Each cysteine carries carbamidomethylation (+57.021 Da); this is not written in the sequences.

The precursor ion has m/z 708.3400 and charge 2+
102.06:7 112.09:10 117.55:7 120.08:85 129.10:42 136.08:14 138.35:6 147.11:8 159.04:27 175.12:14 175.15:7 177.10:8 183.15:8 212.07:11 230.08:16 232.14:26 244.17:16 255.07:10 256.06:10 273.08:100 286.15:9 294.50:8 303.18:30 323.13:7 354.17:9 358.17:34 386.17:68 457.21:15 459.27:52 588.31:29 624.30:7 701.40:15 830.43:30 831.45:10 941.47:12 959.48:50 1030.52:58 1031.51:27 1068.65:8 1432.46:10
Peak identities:
b2 273.08
b3 386.17
y10 1030.52
y5 459.27
y9 959.48
a3 358.17
y3 303.18
y8 830.43
y6 588.31
b1 159.04
y2 232.14
y7 701.40
b4 457.21
y1 175.12
y9-H2O 941.47
b2-NH3 256.06
b2-H2O 255.07
imm. R-NH3 112.09
y3-NH3 286.15
imm. E 102.06
Peptide matches:
  [Carbamyl]-DNLAEELEGVAGR (confidence 99%)
Modified residues: carbamylation on the N-terminus
Calculated monoisotopic mass: 1414.6688 Da
Cleavages seen: 11 of 12
Source protein: Nestin (NES, P48681)
Order taken from the database: G9-V10

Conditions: Taxon: Homo sapiens. Sample details: material: lung tissue; clinical group: adjacent non-tumor lung; method: label-free LC-MS/MS, Q Exactive, basic reversed-phase fractionation; fraction: bRPLC fraction 01. The protease used was trypsin. The peptide ions were fragmented by HCD.